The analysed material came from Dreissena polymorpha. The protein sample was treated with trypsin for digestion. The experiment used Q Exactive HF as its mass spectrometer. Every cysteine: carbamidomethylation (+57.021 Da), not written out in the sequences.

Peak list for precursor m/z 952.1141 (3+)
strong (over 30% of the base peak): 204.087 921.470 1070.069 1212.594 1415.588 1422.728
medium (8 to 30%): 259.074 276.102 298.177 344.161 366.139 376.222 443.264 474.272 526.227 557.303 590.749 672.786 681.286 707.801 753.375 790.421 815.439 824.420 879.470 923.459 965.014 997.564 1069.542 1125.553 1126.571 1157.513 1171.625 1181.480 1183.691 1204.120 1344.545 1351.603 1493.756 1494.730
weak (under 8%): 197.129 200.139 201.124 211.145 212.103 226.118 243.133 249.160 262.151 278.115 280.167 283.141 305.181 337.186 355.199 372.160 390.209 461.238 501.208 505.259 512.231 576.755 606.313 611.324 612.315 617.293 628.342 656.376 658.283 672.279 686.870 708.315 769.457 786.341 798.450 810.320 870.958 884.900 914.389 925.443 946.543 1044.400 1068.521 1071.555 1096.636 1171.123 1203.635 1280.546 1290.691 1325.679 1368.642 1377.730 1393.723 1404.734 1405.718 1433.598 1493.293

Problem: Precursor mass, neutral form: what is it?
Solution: The calculation (m/z − 1.00728) × 3 returns 2853.320 Da.

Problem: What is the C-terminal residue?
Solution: The residue is lysine (K).

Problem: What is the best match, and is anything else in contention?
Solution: QM(+15.99)IEEGLDHEYAPISGFPAFTEASAK - 99%

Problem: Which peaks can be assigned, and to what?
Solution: {"305.18": "y3", "376.22": "y4", "505.26": "y5", "606.31": "y6", "753.38": "y7", "824.42": "y8", "921.47": "y9", "461.24": "y9++", "1068.52": "y10", "1125.55": "y11", "1212.59": "y12", "1325.68": "y13", "1422.73": "y14", "1493.76": "y15", "276.10": "b2", "681.29": "b11++", "200.14": "y2-H2O", "201.12": "y2-NH3", "1404.73": "y14-H2O", "1405.72": "y14-NH3", "212.10": "b2-CH4SO", "259.07": "b2-NH3", "372.16": "b3-NH3", "501.21": "b4-NH3", "914.39": "b8-H2O", "526.23": "b9-H2O++", "1181.48": "b10-NH3", "590.75": "b10-H2O++", "1344.55": "b11-NH3", "672.28": "b11-H2O++", "672.79": "b11-NH3++", "1415.59": "b12-NH3", "707.80": "b12-H2O++", "884.90": "b16-H2O++", "211.15": "internal-PI", "243.13": "internal-IE", "280.17": "internal-PIS-H2O", "298.18": "internal-PIS", "355.20": "internal-PISG", "617.29": "internal-PAFTEA"}

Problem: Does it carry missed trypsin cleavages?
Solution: No.

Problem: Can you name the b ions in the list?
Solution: b2 and b11.